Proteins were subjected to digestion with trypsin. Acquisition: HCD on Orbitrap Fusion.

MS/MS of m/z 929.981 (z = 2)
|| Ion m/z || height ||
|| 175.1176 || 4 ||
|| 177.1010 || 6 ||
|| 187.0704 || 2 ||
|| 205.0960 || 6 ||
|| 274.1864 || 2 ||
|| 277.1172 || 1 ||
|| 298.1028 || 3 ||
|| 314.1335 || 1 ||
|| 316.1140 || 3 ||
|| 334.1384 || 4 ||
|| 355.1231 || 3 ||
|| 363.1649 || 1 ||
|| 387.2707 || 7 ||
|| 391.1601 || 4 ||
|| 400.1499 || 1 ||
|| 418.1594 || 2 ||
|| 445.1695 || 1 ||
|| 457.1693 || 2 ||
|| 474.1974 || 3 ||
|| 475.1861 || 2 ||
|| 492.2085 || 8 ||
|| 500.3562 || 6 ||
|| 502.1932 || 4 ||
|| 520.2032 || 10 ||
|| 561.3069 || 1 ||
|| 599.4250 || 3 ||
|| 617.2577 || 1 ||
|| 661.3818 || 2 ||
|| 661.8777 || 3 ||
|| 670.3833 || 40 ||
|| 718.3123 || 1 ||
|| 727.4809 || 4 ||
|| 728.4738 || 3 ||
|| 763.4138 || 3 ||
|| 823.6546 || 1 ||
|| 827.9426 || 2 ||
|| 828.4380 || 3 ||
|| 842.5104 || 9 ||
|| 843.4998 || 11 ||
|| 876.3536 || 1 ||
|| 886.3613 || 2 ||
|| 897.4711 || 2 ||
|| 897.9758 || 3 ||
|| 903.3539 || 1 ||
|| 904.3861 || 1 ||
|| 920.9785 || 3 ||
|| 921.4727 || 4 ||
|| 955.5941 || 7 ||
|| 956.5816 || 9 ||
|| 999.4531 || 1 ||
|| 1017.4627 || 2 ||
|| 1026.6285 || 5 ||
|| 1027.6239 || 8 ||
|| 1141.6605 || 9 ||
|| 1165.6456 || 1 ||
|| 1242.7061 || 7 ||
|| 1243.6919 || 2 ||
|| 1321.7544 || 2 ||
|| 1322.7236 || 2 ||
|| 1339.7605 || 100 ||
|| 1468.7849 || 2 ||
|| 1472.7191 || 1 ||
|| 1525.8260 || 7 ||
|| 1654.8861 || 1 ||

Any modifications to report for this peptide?
Yes, namely deamidation on N8.

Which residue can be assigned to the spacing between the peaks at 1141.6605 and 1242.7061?
Gap of 101.0456 observed, consistent with residue mass 101.0477 for threonine (T).

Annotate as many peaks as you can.
175.1176	y1 +R
274.1864	y2 +V
387.2707	y3 +L
500.3562	y4 +I
599.4250	y5 +V
727.4809	y6 +Q
842.5104	y7 +D
955.5941	y8 +I
1026.6285	y9 +A
1141.6605	y10 +N[Deamidated]
1242.7061	y11 +T
1339.7605	y12 +P
670.3833	y12^2
1468.7849	y13 +E
1525.8260	y14 +G
763.4138	y14^2
1654.8861	y15 +E
827.9426	y15^2
205.0960	b2 +GF
334.1384	b3 +E
391.1601	b4 +G
520.2032	b5 +E
617.2577	b6 +P
718.3123	b7 +T
904.3861	b9 +N[Deamidated]A
1017.4627	b10 +I
1472.7191	b14
1321.7544	y12-18
1322.7236	y12-17
661.3818	y12-18^2
661.8777	y12-17^2
502.1932	b5-18
886.3613	b9-18
999.4531	b10-18
177.1010	a2
363.1649	a4
492.2085	a5
920.9785	p-18^2
921.4727	p-17^2
187.0704	internal-EG
277.1172	internal-FE
298.1028	internal-EGE-18
314.1335	internal-PTN[Deamidated]
316.1140	internal-EGE
828.4380	y15^2 iso1

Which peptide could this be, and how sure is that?
GFEGEPTN[Deamidated]AIDQVILVR (very likely, 95%)

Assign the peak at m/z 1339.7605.
mz=1339.7605; ion=y12; description=the last 12 residues (PTNAIDQVILVR), charge 1+